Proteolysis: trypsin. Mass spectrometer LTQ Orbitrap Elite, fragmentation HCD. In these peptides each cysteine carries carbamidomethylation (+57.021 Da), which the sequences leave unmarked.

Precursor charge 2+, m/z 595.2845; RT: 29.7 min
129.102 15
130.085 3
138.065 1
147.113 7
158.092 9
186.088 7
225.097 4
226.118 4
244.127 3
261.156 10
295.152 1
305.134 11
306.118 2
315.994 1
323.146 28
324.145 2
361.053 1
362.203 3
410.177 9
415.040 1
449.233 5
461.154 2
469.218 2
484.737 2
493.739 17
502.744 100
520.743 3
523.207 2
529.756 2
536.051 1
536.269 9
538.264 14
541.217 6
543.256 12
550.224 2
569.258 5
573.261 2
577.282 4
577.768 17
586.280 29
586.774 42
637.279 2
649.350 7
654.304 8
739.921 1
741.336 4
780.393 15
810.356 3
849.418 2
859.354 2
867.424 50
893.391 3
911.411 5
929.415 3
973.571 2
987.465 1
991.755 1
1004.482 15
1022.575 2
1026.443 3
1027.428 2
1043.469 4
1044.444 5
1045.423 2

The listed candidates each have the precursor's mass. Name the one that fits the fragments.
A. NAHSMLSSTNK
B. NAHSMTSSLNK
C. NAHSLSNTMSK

The answer is A, NAHSMLSSTNK. Ion types: b and y; matched: 18 for A, 14 for B and 10 for C.

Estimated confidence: 99%
Assignments: y9^2 = 502.744, y8 = 867.424, p-17^2 = 586.774, p-18^2 = 586.280, b3 = 323.146, y9-18^2 = 493.739, y1-18 = 129.102, y9 = 1004.482, y7 = 780.393, y10^2 = 538.264, b3-18 = 305.134, y2 = 261.156, a2 = 158.092, y5 = 536.269, b4 = 410.177, b6 = 654.304, b2 = 186.088, y6 = 649.350, y1 = 147.113, b5 = 541.217, b9-18 = 911.411, y4 = 449.233, b7 = 741.336, int(HS) = 225.097, b9 = 929.415, y2-17 = 244.127, y1-17 = 130.085, y3 = 362.203, b8-18 = 810.356, b5-18 = 523.207, b3-17 = 306.118, y10-17^2 = 529.756, b6-17 = 637.279, y8-18 = 849.418, y9-17 = 987.465, a3 = 295.152